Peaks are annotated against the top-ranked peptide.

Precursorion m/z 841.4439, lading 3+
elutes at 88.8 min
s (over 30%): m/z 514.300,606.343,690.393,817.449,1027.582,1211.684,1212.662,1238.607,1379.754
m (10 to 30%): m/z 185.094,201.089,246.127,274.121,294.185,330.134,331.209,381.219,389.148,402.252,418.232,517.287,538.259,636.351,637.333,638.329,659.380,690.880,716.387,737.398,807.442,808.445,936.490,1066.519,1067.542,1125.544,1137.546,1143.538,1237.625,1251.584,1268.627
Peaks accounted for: {"y4": 418.232, "y7 +AAV": 659.380, "y9 +SA": 817.449, "y11 +PL": 1027.582, "y11 2+": 514.300, "y13 +PS": 1211.684, "y13 2+": 606.343, "y15 +PA": 1379.754, "y15 2+": 690.393, "b2 +SW": 274.121, "b3 +D": 389.148, "b11": 1143.538, "b11-H2O": 1125.544, "a2": 246.127, "internal PS": 185.094, "internal PSPV": 381.219}
Hits:
* SWDPSPVSSTVPAPSPLSAAAVSPSK (0.90)
Modifications: none
Molecular formula: C112H176N28O38
Error: +15.8 ppm
Explained intensity: 53%
Bonds covered: 8 of 25
Organism: Homo sapiens
Precursor neutral mass: 2521.310 Da
Cleavage: one end was not made by the enzyme
Stretches of unproven order: S1-W2, P4-V11, P12-A13, P14-S15, P16-L17, S18-A19, A20-V22, S23-K26

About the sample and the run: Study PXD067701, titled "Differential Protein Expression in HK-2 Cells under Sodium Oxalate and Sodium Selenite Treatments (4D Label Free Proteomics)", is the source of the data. The sample was taken from Homo sapiens. Experimental condition: strain: HK-2; material: cells; treatment: sodium oxalate. The digestion used trypsin. Precursors were fragmented using HCD; instrument: Q Exactive.